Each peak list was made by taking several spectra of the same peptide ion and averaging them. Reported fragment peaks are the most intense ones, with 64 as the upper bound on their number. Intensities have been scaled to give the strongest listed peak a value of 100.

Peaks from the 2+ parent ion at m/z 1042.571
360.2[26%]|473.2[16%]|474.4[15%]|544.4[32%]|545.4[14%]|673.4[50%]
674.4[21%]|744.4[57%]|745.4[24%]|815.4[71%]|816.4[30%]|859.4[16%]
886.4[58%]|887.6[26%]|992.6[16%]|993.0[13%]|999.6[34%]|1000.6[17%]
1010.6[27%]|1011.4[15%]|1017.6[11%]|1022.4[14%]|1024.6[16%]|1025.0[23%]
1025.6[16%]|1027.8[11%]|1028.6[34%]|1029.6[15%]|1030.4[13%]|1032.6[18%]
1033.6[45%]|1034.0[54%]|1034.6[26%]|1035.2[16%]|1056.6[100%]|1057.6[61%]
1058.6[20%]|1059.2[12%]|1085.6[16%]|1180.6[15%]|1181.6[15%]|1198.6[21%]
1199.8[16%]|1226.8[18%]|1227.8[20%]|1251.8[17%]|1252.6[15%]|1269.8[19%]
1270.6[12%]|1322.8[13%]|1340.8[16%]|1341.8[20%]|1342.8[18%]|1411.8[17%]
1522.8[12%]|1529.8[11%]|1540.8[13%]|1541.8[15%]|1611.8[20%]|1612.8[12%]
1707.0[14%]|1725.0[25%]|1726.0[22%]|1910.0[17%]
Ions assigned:
360.2,y3 +GQR
473.2,y4 +L
544.4,y5 +A
673.4,y6 +E
744.4,y7 +A
815.4,y8 +A
886.4,y9 +A
999.6,y10 +L
1056.6,y11 +G
1226.8,y13 +GI
1341.8,y14 +D
1529.8,y16 +ST
993.0,y21^2+
1028.6,b11
1085.6,b12 +G
1198.6,b13 +L
1269.8,b14 +A
1340.8,b15 +A
1411.8,b16 +A
1540.8,b17 +E
1611.8,b18 +A
1725.0,b19 +L
1910.0,b21 +GQ
1010.6,b11-18
1180.6,b13-18
1251.8,b14-18
1322.8,b15-18
1522.8,b17-18
1707.0,b19-18
1034.0,precursor-18^2+
545.4,y5 M+1
674.4,y6 M+1
745.4,y7 M+1
816.4,y8 M+1
887.6,y9 M+1
1000.6,y10 M+1
1011.4,b11-18 M+1
1029.6,b11 M+1
1057.6,y11 M+1
1342.8,y14 M+1
1541.8,b17 M+1
1612.8,b18 M+1
1726.0,b19 M+1
Top hit: VAIVTASTDGIGLAAAEALGQR
ID confidence: 99%
Mods: none
Calculated monoisotopic mass: 2083.1273 Da
Share of listed intensity explained: 76%
Backbone bonds with an ion: 14 of 21

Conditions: Source organism: Danio rerio. Fragmented using CID. MS2 resolution: low (0.5 m/z tolerance).